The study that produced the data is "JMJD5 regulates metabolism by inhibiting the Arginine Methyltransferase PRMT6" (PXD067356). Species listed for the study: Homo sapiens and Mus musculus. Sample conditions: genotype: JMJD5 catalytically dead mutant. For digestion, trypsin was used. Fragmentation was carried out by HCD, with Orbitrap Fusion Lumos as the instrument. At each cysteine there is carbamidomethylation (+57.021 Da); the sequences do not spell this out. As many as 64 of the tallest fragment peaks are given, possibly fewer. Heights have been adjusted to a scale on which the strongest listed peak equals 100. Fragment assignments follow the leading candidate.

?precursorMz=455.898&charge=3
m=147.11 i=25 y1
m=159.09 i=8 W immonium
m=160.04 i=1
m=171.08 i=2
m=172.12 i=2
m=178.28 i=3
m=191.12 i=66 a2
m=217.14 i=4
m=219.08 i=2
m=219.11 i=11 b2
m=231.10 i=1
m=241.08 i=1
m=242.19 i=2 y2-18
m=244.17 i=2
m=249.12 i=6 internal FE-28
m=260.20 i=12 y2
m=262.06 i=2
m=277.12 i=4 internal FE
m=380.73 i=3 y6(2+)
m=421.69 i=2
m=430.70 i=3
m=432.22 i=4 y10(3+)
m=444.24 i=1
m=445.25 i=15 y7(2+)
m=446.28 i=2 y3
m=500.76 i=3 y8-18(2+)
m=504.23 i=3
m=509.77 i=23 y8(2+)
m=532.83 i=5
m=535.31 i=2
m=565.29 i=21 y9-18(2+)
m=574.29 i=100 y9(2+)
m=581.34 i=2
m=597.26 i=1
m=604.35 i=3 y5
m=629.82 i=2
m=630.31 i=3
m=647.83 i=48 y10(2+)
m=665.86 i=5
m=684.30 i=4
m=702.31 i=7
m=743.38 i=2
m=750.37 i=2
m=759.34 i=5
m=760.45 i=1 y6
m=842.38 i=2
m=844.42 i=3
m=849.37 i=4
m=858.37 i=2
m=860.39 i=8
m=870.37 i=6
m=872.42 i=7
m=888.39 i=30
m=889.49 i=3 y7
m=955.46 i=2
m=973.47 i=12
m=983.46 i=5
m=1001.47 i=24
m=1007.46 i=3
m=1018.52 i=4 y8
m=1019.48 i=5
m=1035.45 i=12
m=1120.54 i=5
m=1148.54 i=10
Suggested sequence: AFEEERASWLK
Assignment confidence: 99%
Next best: nothing close
Mods: none
Intensity explained: 64%
Source protein: Afadin- and alpha-actinin-binding protein (SSX2IP, Q9Y2D8)
Location: 466-476
Taxon: Homo sapiens
Neutral mass: 1364.672 Da